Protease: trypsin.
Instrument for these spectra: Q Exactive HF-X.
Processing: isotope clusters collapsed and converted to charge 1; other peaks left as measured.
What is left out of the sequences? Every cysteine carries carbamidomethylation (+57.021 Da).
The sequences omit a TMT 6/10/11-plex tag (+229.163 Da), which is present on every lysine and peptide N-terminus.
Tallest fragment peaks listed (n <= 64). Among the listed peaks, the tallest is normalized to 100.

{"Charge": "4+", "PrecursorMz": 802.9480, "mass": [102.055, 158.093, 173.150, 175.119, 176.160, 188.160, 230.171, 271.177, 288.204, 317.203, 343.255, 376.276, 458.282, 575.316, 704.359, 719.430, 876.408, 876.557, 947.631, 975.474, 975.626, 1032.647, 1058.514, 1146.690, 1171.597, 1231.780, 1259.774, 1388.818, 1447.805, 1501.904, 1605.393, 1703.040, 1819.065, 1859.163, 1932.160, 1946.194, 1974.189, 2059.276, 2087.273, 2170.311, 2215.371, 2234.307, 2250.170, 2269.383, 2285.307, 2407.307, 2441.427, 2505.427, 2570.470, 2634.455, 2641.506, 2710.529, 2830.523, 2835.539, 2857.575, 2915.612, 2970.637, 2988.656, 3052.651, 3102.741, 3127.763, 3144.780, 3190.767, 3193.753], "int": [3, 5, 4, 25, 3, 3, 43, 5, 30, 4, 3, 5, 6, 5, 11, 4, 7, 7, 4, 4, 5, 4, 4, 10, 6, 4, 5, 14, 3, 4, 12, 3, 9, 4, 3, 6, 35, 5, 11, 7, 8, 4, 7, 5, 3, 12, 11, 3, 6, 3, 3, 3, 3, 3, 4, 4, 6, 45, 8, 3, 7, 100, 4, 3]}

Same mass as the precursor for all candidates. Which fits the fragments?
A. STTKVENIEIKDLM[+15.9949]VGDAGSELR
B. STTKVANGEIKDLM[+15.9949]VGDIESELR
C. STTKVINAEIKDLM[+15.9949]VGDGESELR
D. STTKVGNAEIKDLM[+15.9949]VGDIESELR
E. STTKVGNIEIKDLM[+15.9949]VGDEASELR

E fits best.

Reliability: near certain
What each peak is: 175.119 -> y1, 288.204 -> y2, 575.316 -> y5, 704.359 -> y6, 876.408 -> y8, 975.474 -> y9, 317.203 -> b1, 876.557 -> b4, 975.626 -> b5, 1032.647 -> b6, 1146.690 -> b7, 1259.774 -> b8, 1388.818 -> b9, 1501.904 -> b10, 1859.163 -> b11, 1974.189 -> b12, 2087.273 -> b13, 2234.307 -> b14, 2505.427 -> b17, 2634.455 -> b18, 158.093 -> y1-NH3, 271.177 -> y2-NH3, 1058.514 -> y10-CH4SO, 1171.597 -> y11-CH4SO, 2170.311 -> b14-CH4SO, 2269.383 -> b15-CH4SO, 2441.427 -> b17-CH4SO, 2570.470 -> b18-CH4SO, 2641.506 -> b19-CH4SO, 2857.575 -> b21-CH4SO, 947.631 -> a5, 1231.780 -> a8, 1946.194 -> a12, 2059.276 -> a13, 102.055 -> imm E, 230.171 -> whole tag